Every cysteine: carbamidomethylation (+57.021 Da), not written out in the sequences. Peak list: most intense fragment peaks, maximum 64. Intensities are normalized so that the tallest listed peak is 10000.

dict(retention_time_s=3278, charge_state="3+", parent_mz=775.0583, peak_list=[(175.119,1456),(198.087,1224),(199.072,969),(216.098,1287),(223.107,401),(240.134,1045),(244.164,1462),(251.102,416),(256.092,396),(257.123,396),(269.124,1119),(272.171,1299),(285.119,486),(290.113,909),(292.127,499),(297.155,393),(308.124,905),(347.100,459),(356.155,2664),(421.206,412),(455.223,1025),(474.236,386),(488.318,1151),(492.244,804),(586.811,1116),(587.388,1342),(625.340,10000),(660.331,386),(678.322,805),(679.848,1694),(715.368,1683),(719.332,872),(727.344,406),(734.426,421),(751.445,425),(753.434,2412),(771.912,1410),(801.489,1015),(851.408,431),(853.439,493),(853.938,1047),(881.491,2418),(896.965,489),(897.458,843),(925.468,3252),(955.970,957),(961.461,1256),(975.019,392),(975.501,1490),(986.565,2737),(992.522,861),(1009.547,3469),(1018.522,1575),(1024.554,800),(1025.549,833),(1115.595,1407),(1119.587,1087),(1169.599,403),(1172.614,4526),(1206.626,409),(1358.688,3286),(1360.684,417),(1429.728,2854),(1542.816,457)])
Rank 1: (ac)-QSVSSSYLAWYQQKPGQAPR, 0.90
Modified residues: acetylation on the N-terminus
Molecular formula: C104H155N29O32
Mass error: +5.9 ppm
Intensity explained: 51%
Bonds covered: 12 of 19
Precursor neutral mass: 2322.153 Da
Peak annotations: 175.119 y1 | 223.107 int SY-CO | 251.102 int SY | 257.123 int QQ | 272.171 y2 | 292.127 int YQ | 297.155 int QAP | 586.811 y10++ | 625.340 y6 | 679.848 y11++ | 715.368 y12++ | 753.434 y7 | 771.912 y13++ | 853.439 y14++ | 881.491 y8 | 896.965 y15++ | 897.458 y15++ isotope | 992.522 y9-NH3 | 1009.547 y9 | 1172.614 y10 | 1358.688 y11 | 1429.728 y12 | 1542.816 y13

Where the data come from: Biological source: Homo sapiens. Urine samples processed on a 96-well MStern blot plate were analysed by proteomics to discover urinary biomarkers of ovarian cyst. Conditions of this sample: material: urine; method: MStern blot, Q Exactive, 75 min gradient, DDA. Precursor fragmentation: HCD.